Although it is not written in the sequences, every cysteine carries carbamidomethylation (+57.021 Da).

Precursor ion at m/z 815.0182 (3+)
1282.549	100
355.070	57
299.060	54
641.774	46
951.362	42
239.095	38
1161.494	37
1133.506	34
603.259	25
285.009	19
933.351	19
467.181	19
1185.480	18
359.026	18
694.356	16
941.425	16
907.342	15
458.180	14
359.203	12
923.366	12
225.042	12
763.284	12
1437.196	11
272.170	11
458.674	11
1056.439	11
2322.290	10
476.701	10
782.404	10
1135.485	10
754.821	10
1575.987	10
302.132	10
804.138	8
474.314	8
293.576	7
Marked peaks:
* 272.170 = y2+ +PR
* 359.203 = y3+ +S
* 694.356 = y6+ +PTH
* 941.425 = y8+ +CS
* 1056.439 = y9+ +D
* 1185.480 = y10+ +E
* 1282.549 = y11+ +P
* 641.774 = y11++
* 603.259 = b5+
* 302.132 = b5++
* 763.284 = b6+ +C
* 951.362 = b8+ +ST
* 1161.494 = b10+ +PL
* 933.351 = b8-H2O+
* 467.181 = b8-H2O++
* 923.366 = a8+
* 1133.506 = a10+
Peptide matches: {"RDMAECSTPLPEDCSPTHSPR": "99%"}
Elemental formula: C97H155N31O37S3; Theoretical neutral mass: 2442.0362 Da; Mass error: -1.4 ppm; Intensity explained: 57%; Taxon: Homo sapiens; Stretches of unproven order: R1-E5, S7-T8, P9-L10, C14-S15, P16-H18, P20-R21

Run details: The sample material stems from Homo sapiens. Sample details: clinical group: rheumatoid arthritis; material: CD14+ monocytes; treatment: tocilizumab; time: 4 months; method: LC-MS/MS Q Exactive. How were the ions fragmented? By HCD.